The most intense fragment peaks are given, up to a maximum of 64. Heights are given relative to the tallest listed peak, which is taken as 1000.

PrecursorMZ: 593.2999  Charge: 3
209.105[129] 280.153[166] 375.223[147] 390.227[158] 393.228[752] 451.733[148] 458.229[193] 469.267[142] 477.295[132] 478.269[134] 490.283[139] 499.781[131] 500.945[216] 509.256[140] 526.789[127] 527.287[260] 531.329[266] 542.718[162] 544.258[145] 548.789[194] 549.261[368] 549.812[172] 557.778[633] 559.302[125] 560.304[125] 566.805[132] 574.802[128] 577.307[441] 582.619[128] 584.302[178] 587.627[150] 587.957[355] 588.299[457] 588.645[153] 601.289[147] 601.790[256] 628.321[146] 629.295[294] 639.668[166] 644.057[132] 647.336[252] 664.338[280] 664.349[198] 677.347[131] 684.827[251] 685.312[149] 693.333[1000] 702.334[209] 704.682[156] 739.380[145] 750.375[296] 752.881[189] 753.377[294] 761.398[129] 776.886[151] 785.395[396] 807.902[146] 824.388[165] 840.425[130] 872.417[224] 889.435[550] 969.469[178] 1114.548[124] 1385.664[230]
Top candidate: HAALPSSPQDQDKKQQ (confidence 0.99)
PTMs: none; Chemical formula: C74H120N24O27; Mass error: +1.3 ppm; Bond coverage: 8 of 15; Protein match: Transmembrane 6 superfamily member 2 (Tm6sf2, Q8R1J1); Precursor neutral mass: 1776.878 Da
Annotation:
* 531.329 = y(4)+
* 509.256 = y(8)++
* 1114.548 = y(9)+
* 557.778 = y(9)++
* 601.289 = y(10)++
* 1385.664 = y(12)+
* 693.333 = y(12)++
* 785.395 = y(14)++
* 209.105 = b(2)+
* 393.228 = b(4)+
* 490.283 = b(5)+
* 577.307 = b(6)+
* 664.338 = b(7)+
* 761.398 = b(8)+
* 889.435 = b(9)+
* 549.261 = y(9)-NH3++
* 684.827 = y(12)-NH3++
* 776.886 = y(14)-NH3++
* 559.302 = b(6)-H2O+
* 280.153 = b(6)-H2O++
* 872.417 = b(9)-NH3+
* 807.902 = b(15)-NH3++
* 587.627 = parent-NH3+++

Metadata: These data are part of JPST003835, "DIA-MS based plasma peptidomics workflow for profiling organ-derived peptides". Taxonomy: Mus musculus. Recorded for this sample: material: liver; extract: endogenous peptide extract. There was no protease digestion in this experiment. The experiment used timsTOF HT as its mass spectrometer.